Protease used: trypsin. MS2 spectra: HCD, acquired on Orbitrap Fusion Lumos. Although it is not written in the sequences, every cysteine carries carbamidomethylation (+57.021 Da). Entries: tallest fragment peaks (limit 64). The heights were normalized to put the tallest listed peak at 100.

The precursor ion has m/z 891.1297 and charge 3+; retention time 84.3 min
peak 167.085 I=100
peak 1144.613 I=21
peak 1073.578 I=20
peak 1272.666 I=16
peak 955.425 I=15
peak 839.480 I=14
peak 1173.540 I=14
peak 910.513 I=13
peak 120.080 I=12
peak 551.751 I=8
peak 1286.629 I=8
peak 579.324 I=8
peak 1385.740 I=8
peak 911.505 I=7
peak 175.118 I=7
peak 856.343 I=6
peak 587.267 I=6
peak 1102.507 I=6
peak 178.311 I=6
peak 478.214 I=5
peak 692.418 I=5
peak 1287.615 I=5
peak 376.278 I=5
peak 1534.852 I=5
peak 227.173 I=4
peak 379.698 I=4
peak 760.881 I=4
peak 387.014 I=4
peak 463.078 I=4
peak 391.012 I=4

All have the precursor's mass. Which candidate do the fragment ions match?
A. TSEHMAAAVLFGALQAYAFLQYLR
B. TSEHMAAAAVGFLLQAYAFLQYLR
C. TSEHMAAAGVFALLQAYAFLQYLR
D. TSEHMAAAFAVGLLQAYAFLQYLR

C fits best.

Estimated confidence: confident, 99%
Peaks accounted for: 1144.613 = y9; 1073.578 = y8; 1272.666 = y10; 955.425 = b10; 839.480 = y6; 1173.540 = b12; 910.513 = y7; 120.080 = imm(F); 551.751 = b11^2; 1286.629 = b13; 579.324 = y4; 1385.740 = y11; 175.118 = y1; 587.267 = b12^2; 1102.507 = b11; 478.214 = b10^2; 692.418 = y5; 227.173 = internal LL